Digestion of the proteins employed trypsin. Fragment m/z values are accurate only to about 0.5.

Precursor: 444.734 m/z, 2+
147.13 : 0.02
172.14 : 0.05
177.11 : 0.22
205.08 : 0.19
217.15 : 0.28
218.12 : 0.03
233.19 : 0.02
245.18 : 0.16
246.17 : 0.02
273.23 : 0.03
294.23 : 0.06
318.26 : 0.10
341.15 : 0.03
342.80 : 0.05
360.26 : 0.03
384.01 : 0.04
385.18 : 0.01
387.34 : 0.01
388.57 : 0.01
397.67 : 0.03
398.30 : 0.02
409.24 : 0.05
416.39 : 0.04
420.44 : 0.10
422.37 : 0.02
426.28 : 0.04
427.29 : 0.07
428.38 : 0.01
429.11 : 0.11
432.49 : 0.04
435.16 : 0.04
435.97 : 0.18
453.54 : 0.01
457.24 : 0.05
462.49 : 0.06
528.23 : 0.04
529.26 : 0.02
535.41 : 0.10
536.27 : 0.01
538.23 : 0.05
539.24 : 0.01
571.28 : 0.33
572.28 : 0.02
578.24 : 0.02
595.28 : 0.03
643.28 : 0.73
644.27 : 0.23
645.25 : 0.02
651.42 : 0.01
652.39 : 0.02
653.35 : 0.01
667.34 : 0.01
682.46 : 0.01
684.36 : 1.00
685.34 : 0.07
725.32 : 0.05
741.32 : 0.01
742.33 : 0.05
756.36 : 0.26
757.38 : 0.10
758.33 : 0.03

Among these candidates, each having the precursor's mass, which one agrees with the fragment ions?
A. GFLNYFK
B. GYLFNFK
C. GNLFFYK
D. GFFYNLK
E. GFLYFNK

Candidate A. Matches (b and y ions) = 12 for A, 5 for B, 6 for C, 6 for D and 8 for E.

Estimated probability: 0.99
Peak assignments: {"y5": 684.36, "y4": 571.28, "a2": 177.11, "b2": 205.08, "parent-H2O(2+)": 435.97, "b3": 318.26, "y5 iso1": 685.34, "y2": 294.23, "y3": 457.24, "b6-NH3": 725.32, "y5(2+)": 342.80, "b6": 742.33, "b5": 595.28, "y1": 147.13, "y4 iso1": 572.28, "b5-NH3": 578.24}